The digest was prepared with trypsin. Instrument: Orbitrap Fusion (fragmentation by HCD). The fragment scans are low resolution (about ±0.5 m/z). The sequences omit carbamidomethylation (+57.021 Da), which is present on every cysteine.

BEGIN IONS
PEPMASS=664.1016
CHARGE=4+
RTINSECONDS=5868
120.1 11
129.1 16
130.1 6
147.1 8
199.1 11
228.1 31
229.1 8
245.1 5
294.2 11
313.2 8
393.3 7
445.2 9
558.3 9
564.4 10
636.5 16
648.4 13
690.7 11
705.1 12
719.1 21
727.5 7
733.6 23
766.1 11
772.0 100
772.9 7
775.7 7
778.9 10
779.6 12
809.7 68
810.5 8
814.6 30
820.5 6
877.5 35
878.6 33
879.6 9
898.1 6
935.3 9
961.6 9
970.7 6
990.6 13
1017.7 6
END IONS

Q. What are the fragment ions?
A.
147.1,y1 +K
294.2,y2 +F
393.3,y3 +V
820.5,y8
877.5,y9 +G
990.6,y10 +I
564.4,y11^2 +H
636.5,y13^2 +SG
778.9,y16^2 +GLD
814.6,y17^2 +A
935.3,y19^2 +LK
970.7,y20^2 +A
690.7,y21^3 +E
733.6,y22^3 +E
772.0,y23^3 +D
809.7,y24^3 +I
228.1,b3 +GGL
129.1,y1-H2O
961.6,y20-H2O^2
313.2,a4
120.1,imm. F

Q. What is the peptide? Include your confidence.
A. GGLIDEEALKAGLDSGHIGGAALDVFK [99%]

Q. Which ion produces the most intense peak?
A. m/z 772.0 is labelled y23^3, which refers to the last 23 residues (DEEALKAGLDSGHIGGAALDVFK), charge 3+.

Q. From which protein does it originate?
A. D-3-phosphoglycerate dehydrogenase (serA, A0ABU5LMQ7, Sphingomonas sanguinis), residues 232 to 258; the same sequence is also encoded elsewhere (other genes: 2).